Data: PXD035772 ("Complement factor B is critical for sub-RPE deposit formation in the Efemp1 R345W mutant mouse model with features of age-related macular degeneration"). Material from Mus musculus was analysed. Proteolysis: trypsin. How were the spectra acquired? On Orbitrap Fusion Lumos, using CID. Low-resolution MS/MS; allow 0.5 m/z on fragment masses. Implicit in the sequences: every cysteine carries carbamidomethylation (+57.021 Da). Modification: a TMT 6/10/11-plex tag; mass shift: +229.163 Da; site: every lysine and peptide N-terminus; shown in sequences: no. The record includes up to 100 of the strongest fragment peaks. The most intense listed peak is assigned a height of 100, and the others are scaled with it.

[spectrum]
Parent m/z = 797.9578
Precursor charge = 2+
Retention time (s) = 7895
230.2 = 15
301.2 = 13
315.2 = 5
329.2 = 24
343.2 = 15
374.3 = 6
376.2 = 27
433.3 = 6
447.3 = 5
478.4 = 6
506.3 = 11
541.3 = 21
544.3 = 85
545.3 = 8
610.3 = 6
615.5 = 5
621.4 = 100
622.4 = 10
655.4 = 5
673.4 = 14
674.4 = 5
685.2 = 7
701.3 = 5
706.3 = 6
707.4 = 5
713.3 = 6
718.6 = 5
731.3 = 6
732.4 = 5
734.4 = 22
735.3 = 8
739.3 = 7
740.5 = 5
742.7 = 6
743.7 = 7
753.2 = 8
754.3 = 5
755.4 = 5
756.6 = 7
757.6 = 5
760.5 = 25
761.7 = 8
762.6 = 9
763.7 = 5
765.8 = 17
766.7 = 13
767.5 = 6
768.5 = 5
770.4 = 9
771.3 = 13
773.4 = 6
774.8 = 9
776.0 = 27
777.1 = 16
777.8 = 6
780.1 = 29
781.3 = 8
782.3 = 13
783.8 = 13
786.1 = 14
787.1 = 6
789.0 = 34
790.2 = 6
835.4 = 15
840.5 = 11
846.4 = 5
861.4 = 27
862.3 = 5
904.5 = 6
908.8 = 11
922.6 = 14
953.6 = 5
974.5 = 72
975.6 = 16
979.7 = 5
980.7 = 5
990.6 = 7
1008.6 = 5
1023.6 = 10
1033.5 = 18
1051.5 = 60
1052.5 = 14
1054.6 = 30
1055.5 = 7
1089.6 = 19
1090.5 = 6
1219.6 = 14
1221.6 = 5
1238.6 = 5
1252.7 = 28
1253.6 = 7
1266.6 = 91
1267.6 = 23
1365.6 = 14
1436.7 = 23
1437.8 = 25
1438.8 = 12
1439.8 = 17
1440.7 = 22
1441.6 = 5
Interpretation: LYDLTSEPAK
Assignment confidence: high, 99%
Modifications: only the fixed ones; Molecular formula: C67[13C]8H121N13[15N]2O22; Error: -0.6 ppm; Organism: Mus musculus; Measured neutral mass: 1593.901 Da; Order not shown by the fragments: none
Marked peaks: {"y1": 376.2, "y2": 447.3, "y3": 544.3, "y4": 673.4, "y5": 760.5, "y6": 861.4, "y7": 974.5, "y8": 1089.6, "y9": 1252.7, "b1": 343.2, "b2": 506.3, "b3": 621.4, "b4": 734.4, "b5": 835.4, "b6": 922.6, "b7": 1051.5, "b9": 1219.6, "y4-H2O": 655.4, "b6-H2O": 904.5, "b7-H2O": 1033.5, "a1": 315.2, "a2": 478.4, "prec-H2O^2+": 789.0, "b3 13C": 622.4, "y4 13C": 674.4, "b4 13C": 735.3, "y5 13C": 761.7, "y6 13C": 862.3, "y7 13C": 975.6, "b7 13C": 1052.5, "y8 13C": 1090.5, "y9 13C": 1253.6}